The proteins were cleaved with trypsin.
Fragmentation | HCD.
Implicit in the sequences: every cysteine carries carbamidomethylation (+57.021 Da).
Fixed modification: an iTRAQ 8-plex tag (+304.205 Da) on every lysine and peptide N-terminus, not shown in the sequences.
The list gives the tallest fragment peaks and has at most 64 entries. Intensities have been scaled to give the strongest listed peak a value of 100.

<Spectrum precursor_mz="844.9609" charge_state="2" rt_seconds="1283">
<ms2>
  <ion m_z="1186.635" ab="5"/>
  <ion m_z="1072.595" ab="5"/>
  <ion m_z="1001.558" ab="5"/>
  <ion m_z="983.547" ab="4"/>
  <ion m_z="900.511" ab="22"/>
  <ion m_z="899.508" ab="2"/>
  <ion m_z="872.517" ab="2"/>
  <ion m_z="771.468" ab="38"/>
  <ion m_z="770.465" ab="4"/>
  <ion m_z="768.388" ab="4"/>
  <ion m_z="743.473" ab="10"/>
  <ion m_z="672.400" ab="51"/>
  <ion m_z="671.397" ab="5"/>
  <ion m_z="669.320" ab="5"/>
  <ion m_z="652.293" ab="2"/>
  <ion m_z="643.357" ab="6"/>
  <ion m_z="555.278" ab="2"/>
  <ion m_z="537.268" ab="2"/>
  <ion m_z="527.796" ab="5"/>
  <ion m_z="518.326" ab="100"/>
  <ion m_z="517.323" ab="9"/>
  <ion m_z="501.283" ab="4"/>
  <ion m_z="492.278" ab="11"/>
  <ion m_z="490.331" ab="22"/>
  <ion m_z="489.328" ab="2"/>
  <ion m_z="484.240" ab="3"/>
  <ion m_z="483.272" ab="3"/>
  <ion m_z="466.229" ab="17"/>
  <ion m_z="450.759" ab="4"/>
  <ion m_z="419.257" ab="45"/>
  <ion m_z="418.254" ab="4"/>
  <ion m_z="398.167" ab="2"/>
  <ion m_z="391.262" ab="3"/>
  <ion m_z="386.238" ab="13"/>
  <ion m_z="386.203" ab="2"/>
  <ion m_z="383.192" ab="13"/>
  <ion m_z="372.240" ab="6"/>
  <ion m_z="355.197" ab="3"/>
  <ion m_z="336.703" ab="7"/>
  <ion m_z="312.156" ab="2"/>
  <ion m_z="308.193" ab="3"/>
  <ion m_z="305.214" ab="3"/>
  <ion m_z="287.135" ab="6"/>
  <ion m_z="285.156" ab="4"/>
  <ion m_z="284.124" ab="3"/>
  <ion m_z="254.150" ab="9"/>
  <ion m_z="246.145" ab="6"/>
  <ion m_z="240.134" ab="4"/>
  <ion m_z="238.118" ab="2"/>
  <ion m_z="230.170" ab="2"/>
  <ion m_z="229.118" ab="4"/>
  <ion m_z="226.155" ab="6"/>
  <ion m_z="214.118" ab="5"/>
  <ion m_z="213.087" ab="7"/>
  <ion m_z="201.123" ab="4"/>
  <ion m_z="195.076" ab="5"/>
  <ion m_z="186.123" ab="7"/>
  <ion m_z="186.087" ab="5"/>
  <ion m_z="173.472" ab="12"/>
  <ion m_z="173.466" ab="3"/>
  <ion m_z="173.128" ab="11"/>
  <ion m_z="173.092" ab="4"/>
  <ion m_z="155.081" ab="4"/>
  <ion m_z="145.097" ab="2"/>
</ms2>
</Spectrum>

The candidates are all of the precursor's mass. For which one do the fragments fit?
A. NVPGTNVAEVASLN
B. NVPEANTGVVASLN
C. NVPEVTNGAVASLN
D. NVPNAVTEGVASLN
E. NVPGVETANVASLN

Answer E: NVPGVETANVASLN.

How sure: 0.99
Assigned peaks: 145.10 int. TA-CO, 155.08 int. PG, 173.09 int. TA, 173.13 int. SL-CO, 186.09 int. AN, 186.12 int. NV-CO, 201.12 int. SL, 214.12 int. NV, 229.12 y2-NH3, 246.15 y2, 254.15 int. VPG, 285.16 int. ANV, 287.14 int. TAN, 305.21 intact tag, 383.19 int. PGVE, 386.20 y4-H2O, 391.26 a1, 419.26 b1, 484.24 int. PGVET, 490.33 a2, 518.33 b2, 555.28 int. PGVETA, 672.40 b4, 743.47 a5, 771.47 b5, 872.52 a6, 900.51 b6, 983.55 b7-H2O, 1001.56 b7, 1072.60 b8, 1186.64 b9